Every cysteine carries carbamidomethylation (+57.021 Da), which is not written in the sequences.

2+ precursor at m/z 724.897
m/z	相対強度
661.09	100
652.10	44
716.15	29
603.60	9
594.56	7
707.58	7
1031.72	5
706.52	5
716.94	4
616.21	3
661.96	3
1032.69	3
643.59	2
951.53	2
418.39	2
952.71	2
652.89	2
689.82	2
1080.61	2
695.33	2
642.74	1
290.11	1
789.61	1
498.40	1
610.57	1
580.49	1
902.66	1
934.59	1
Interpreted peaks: 1031.72 = b8; 594.56 = b9++ +R; 652.10 = b10++ +D; 716.15 = parent-H2O++; 1032.69 = b8 M+1
Hits:
* VIREYQIERDK (prob. 99%)
Theoretical neutral mass: 1447.7783 Da
Matched intensity: 36%
Backbone bonds with an ion: 3 of 10
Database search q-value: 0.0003
Observed mass: 1447.779 Da
Residues the ladder does not order: V1-E8

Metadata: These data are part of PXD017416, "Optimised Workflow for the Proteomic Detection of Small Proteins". Source species: Bacillus subtilis subsp. subtilis str. 168. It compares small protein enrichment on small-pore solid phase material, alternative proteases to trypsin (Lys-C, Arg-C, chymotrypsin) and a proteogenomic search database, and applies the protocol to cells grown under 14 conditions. Conditions of this sample: strain: 168 trp+; material: cells (intracellular proteins); extract: Lys-C digest; method: LTQ Orbitrap Elite, CID. Digestion enzyme: trypsin. The fragments were produced by CID. MS2 resolution: low (0.5 m/z tolerance).